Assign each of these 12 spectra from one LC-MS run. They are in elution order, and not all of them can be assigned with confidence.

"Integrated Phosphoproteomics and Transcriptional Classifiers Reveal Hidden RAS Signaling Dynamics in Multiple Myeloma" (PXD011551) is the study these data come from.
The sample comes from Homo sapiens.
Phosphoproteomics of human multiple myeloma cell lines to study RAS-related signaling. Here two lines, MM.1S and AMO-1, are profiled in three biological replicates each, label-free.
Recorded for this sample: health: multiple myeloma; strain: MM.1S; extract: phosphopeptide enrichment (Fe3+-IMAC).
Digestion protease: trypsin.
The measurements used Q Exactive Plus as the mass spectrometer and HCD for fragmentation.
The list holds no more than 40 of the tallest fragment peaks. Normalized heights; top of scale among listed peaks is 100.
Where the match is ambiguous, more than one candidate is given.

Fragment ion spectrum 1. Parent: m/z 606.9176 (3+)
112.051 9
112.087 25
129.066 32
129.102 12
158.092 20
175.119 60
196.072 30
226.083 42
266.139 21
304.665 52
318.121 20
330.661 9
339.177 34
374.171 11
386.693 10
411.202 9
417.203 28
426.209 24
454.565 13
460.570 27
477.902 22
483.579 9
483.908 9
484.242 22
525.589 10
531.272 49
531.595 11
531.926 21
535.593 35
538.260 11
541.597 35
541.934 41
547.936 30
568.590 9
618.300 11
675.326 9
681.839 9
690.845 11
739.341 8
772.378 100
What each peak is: y1 +R (175.119), y4 +PVC[Carbamidomethyl] (531.272), y4^2 (266.139), y5 +S (618.300), y6 +G (675.326), y7 +P (772.378), y7^2 (386.693), y12^2 (739.341), y1-NH3 (158.092), y2-NH3 (318.121), immonium R-NH3 (112.087)
Candidate: SSS[Phospho]PERRS[Phospho]PGSPVC[Carbamidomethyl]R (possible); S[Phospho]SSPERRS[Phospho]PGSPVC[Carbamidomethyl]R (unlikely); SS[Phospho]SPERRS[Phospho]PGSPVC[Carbamidomethyl]R (unlikely)
From protein: Glucocorticoid-induced transcript 1 protein (GLCCI1, Q86VQ1)
Residues: 138-152
Taxon: Homo sapiens

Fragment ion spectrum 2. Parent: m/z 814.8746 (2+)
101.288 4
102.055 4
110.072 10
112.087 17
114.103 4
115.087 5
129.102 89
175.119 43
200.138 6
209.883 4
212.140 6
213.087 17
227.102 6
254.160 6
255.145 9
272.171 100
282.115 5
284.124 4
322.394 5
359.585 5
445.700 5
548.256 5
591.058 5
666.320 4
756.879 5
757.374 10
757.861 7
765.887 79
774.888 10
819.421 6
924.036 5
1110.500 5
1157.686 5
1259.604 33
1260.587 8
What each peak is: y1 +R (175.119), y2 +P (272.171), b2 +KA (200.138), b5 +TSC[Carbamidomethyl] (548.256), y2-H2O (254.160), y2-NH3 (255.145), y11-H3PO4^2 (666.320), b11-H3PO4 (1259.604), prec-H3PO4^2 (765.887), immonium R-NH3 (112.087)
Candidate: KATSC[Carbamidomethyl]FPRPMT[Phospho]PR (probable)
Elemental formula: C66H110N21O21PS2
Share of listed intensity explained: 56%
From protein: Nuclear mitotic apparatus protein 1 (NUMA1, Q14980)
Residues: 2005-2017
Taxon: Homo sapiens

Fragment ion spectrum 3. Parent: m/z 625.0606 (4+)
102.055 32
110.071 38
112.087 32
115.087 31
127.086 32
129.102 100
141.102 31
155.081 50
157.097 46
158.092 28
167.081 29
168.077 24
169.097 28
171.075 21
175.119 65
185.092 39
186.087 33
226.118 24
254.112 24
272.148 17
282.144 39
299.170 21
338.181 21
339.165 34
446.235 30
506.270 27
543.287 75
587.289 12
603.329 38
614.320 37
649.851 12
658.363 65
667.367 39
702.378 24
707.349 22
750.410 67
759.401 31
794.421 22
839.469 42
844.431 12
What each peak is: y1 +R (175.119), y4 +PSS (446.235), y5 +P (543.287), y5^2 (272.148), y6 +A (614.320), y8 +PK (839.469), y13^2 (707.349), b2 +QG (186.087), b3 +L (299.170), y13-H3PO4^2 (658.363), y15-H3PO4^2 (750.410), b2-H2O (168.077), b3-NH3 (282.144), b4-H2O (338.181), b4-NH3 (339.165), b6-H2O (506.270), a2 (158.092), int(GP-CO) (127.086), int(PA-CO) (141.102), int(GP) (155.081), int(SP-CO) (157.097), int(SP-H2O) (167.081), int(PA) (169.097), int(SP) (185.092), int(GPA) (226.118), immonium R-NH3 (112.087)
Candidate: QGLGPASTTSPSPGPRS[Phospho]PKAPPSSR (possible); QGLGPASTTSPS[Phospho]PGPRSPKAPPSSR (unlikely); QGLGPASTTS[Phospho]PSPGPRSPKAPPSSR (unlikely)
From protein: Rho GTPase-activating protein 4 (ARHGAP4, P98171)
Residues: 890-914
Taxon: Homo sapiens

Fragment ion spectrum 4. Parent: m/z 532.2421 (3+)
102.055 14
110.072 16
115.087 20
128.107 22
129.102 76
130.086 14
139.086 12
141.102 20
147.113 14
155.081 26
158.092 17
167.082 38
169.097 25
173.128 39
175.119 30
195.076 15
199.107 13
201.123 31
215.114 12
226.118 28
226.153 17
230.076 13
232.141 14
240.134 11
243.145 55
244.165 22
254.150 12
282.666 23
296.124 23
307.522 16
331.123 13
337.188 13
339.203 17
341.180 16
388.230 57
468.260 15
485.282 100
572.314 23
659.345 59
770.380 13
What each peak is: y1 +R (175.119), y2 +G (232.141), y4 +GV (388.230), y5 +P (485.282), y5^2 (243.145), y6 +S (572.314), y7 +S (659.345), b2 +VT (201.123), y1-NH3 (158.092), y2-NH3 (215.114), y5-NH3 (468.260), y8-H2O (770.380), a2 (173.128), int(PG) (155.081), int(ND) (230.076), int(PGV) (254.150), int(TND) (331.123), int(SPGV) (341.180), immonium E (102.055)
Candidate: VTNDIS[Phospho]PESSPGVGR (confident)
Elemental formula: C62H104N19O28P
Share of listed intensity explained: 55%
From protein: Pericentriolar material 1 protein (PCM1, Q15154)
Residues: 60-74
Taxon: Homo sapiens

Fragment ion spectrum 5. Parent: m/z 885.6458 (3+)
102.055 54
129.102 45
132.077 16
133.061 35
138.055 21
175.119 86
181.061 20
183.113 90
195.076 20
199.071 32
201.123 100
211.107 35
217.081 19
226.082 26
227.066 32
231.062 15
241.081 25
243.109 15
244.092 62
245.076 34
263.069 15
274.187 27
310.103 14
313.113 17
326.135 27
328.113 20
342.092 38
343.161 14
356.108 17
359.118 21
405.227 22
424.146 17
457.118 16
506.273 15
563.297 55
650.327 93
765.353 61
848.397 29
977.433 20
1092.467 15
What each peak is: y1 +R (175.119), y2 +V (274.187), y3 +M (405.227), y4 +T (506.273), y5 +G (563.297), y6 +S (650.327), y7 +D (765.353), y8-CH4SO (848.397), y9-CH4SO (977.433), y10-CH4SO (1092.467), b2-H2O (211.107), b3-H2O (326.135), a1 (102.055), a2 (201.123), int(DE-CO) (217.081), int(DE-H2O) (227.066), int(DD) (231.062), int(DQ) (244.092), int(DE) (245.076), int(M[Oxidation]D) (263.069), int(VDQ) (343.161), int(DQD) (359.118)
Candidate: EVDQDDEENS[Phospho]EEDEM[Oxidation]DSGTMVR (probable)
Elemental formula: C97H152N27O54PS2
Share of listed intensity explained: 64%
From protein: Serine/threonine-protein kinase 4 (STK4, Q13043)
Residues: 311-332
Taxon: Homo sapiens

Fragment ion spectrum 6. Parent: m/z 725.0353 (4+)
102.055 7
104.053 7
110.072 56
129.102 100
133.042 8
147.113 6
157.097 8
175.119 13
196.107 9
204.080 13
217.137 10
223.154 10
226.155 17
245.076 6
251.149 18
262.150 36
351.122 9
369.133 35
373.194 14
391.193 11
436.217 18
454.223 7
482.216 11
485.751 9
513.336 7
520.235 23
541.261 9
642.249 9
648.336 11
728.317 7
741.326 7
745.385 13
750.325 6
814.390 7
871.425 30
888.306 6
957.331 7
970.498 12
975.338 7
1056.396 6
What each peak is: y1 +R (175.119), y2 +S (262.150), y3 +E (391.193), y4 +E (520.235), y5 +K (648.336), y6 +P (745.385), y6^2 (373.194), b3 +C[Carbamidomethyl]AH (369.133), b4 +L (482.216), b5 +C[Carbamidomethyl] (642.249), b7 +MD (888.306), b8 +S (975.338), y8-H3PO4 (871.425), y8-H3PO4^2 (436.217), y9-H3PO4 (970.498), y9-H3PO4^2 (485.751), b3-H2O (351.122), b8-H2O (957.331), b9-H2O (1056.396), a1 (133.042), a2 (204.080), a4 (454.223), int(VG-CO) (129.102), int(VG) (157.097), int(HL-CO) (223.154), int(PK) (226.155), int(DE) (245.076), int(HL) (251.149), immonium E (102.055), immonium M (104.053), immonium H (110.072)
Candidate: C[Carbamidomethyl]AHLC[Carbamidomethyl]MDSVKTS[Phospho]DDEVGS[Phospho]PKEESR (possible); C[Carbamidomethyl]AHLC[Carbamidomethyl]MDS[Phospho]VKTSDDEVGS[Phospho]PKEESR (unlikely); C[Carbamidomethyl]AHLC[Carbamidomethyl]MDSVKT[Phospho]SDDEVGS[Phospho]PKEESR (unlikely)
From protein: Aftiphilin (AFTPH, Q6ULP2)
Residues: 365-388
Taxon: Homo sapiens

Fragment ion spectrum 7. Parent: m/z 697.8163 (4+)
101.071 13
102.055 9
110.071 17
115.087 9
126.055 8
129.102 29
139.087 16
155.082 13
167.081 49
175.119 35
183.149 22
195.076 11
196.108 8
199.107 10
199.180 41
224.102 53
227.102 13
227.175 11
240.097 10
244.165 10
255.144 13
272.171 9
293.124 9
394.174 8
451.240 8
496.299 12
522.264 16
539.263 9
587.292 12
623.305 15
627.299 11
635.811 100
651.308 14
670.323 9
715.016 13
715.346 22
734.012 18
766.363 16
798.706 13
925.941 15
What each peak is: y1 +R (175.119), y2 +P (272.171), y4 +SY (522.264), y5 +E (651.308), y11^2 (635.811), b2 +II (227.175), b3 +S[Phospho] (394.174), y2-NH3 (255.144), y11-NH3^2 (627.299), y12-H3PO4^2 (670.323), a2 (199.180), immonium E (102.055)
Candidate: IIS[Phospho]PGSSTPSSTRS[Phospho]PPPGRDESYPR (likely)

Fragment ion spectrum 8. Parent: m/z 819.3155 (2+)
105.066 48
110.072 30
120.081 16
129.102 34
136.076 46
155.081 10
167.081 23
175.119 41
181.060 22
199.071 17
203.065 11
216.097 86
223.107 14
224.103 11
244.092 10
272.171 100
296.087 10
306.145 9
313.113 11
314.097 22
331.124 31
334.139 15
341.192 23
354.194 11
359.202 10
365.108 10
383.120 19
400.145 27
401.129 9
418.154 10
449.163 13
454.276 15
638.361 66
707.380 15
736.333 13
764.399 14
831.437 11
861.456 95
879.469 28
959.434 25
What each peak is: y1 +R (175.119), y2 +P (272.171), y6 (736.333), b2 +SQ (216.097), b3 +D (331.124), b4 +S (418.154), y3-H3PO4 (341.192), y4-H3PO4 (454.276), y6-H3PO4 (638.361), y9-H3PO4 (959.434), b2-NH3 (199.071), b3-H2O (313.113), b3-NH3 (314.097), b4-H2O (400.145), b4-NH3 (401.129), int(PG) (155.081), int(DS) (203.065), int(QD) (244.092), immonium Y (136.076)
Candidate: SQDSYPGS[Phospho]PSLS[Phospho]PR (likely); SQDS[Phospho]YPGSPSLS[Phospho]PR (unlikely)
From protein: Ran-binding protein 10 (RANBP10, Q6VN20)
Residues: 358-371
Taxon: Homo sapiens

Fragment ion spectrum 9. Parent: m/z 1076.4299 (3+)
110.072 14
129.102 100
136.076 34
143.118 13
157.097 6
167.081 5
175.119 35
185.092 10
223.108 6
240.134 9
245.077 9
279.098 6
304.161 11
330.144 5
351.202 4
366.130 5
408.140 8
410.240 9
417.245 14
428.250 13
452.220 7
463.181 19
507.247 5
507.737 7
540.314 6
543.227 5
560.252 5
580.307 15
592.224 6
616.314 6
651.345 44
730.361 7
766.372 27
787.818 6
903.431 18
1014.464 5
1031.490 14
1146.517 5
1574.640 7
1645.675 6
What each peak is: y1 +R (175.119), y2 +E (304.161), y3 +L (417.245), y4 +Y (580.307), y5 +A (651.345), y6 +D (766.372), y7 +H (903.431), y7^2 (452.220), y8 +Q (1031.490), y9 +D (1146.517), b4 (428.250), b6 +GM (616.314), b7 +N (730.361), y8-NH3 (1014.464), y8-H2O^2 (507.247), y8-NH3^2 (507.737), y13-H3PO4 (1574.640), y13-H3PO4^2 (787.818), y14-H3PO4 (1645.675), b4-H2O (410.240), a2 (143.118), int(PS-CO) (157.097), int(PS-H2O) (167.081), int(PS) (185.092), int(DE) (245.077), int(YD) (279.098), int(SYD) (366.130), int(YDE) (408.140), int(PSYD) (463.181), int(PSYDE) (592.224), immonium H (110.072), immonium Y (136.076)
Candidate: GLKEGMNPSYDEYADS[Phospho]DEDQHDAYLER (confident)
Elemental formula: C132H192N35O56PS
Share of listed intensity explained: 74%
From protein: FACT complex subunit SSRP1 (SSRP1, Q08945)
Residues: 429-455
Taxon: Homo sapiens

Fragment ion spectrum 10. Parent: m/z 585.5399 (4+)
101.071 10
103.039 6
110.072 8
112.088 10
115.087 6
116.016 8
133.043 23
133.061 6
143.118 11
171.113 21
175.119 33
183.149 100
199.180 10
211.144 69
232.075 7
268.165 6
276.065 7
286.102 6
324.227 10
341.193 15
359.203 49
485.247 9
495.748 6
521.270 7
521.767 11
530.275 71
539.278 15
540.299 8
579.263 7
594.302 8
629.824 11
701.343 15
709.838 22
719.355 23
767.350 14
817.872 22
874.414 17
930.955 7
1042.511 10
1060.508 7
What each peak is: y1 +R (175.119), y3 +PS (359.203), y10^2 (579.263), b2 +LG (171.113), y3-H2O (341.193), y5-H3PO4 (485.247), y7-H3PO4 (719.355), y10-H3PO4^2 (530.275), y11-H3PO4^2 (594.302), y12-H3PO4^2 (629.824), y13-H3PO4^2 (709.838), y14-H3PO4^2 (767.350), y15-H3PO4^2 (817.872), y16-H3PO4^2 (874.414), y17-H3PO4^2 (930.955), a2 (143.118), int(LP-CO) (183.149), int(LP) (211.144), int(C[Carbamidomethyl]A) (232.075), int(GLP) (268.165), int(DC[Carbamidomethyl]) (276.065), int(LPL) (324.227), int(PLLTD) (540.299), immonium Q (101.071), immonium H (110.072), immonium R-NH3 (112.088), immonium C(cam) (133.043)
Candidate: LGLPLLTDC[Carbamidomethyl]AQPSRPHGS[Phospho]PSR (probable)
Elemental formula: C96H160N31O33PS
Share of listed intensity explained: 84%
From protein: RNA polymerase II elongation factor ELL (ELL, P55199)
Residues: 425-445
Taxon: Homo sapiens

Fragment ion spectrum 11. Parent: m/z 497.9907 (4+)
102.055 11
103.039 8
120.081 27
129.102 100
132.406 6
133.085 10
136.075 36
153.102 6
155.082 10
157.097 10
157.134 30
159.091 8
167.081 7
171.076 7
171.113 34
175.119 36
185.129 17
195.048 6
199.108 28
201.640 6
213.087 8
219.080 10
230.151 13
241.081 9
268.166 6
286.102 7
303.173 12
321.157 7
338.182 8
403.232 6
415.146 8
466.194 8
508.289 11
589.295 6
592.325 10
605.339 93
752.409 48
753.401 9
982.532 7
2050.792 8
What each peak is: y1 +R (175.119), y2 +Y (338.182), y4 +GL (508.289), y5 +P (605.339), y5^2 (303.173), y6 +F (752.409), b2 +TP (199.108), y2-NH3 (321.157), a2 (171.113), int(PG) (155.082), int(TK) (230.151), int(PGL) (268.166), immonium E (102.055), immonium F (120.081), immonium Y (136.075)
Candidate: TPSSEEIS[Phospho]PTKFPGLYR (possible); TPS[Phospho]SEEISPTKFPGLYR (unlikely); TPSS[Phospho]EEISPTKFPGLYR (unlikely)
From protein: RalA-binding protein 1 (RALBP1, Q15311)
Residues: 27-43
Taxon: Homo sapiens

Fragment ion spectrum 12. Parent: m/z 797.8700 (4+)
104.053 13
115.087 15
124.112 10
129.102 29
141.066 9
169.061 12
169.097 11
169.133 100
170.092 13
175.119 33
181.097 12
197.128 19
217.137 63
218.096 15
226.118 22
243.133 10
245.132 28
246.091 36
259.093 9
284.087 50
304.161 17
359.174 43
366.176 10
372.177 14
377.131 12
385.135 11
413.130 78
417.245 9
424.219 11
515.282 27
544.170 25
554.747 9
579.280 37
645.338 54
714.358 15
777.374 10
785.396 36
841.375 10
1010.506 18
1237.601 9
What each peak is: y1 +R (175.119), y2 +E (304.161), y3 +I (417.245), y5 +PM (645.338), y9^2 (554.747), b2 +IM (245.132), b3 +N (359.174), y6-H3PO4 (714.358), y7-H3PO4 (785.396), y9-H3PO4 (1010.506), a2 (217.137), int(IEE) (372.177), int(MNM) (377.131), immonium M (104.053)
Candidate: IMNMIEEIKT[Phospho]PASTPVSGTPQAS[Phospho]PMIER (unlikely); IMNMIEEIKTPASTPVSGT[Phospho]PQAS[Phospho]PMIER (unlikely); IMNMIEEIKTPAST[Phospho]PVSGTPQAS[Phospho]PMIER (unlikely); IMNMIEEIKTPASTPVS[Phospho]GTPQAS[Phospho]PMIER (unlikely)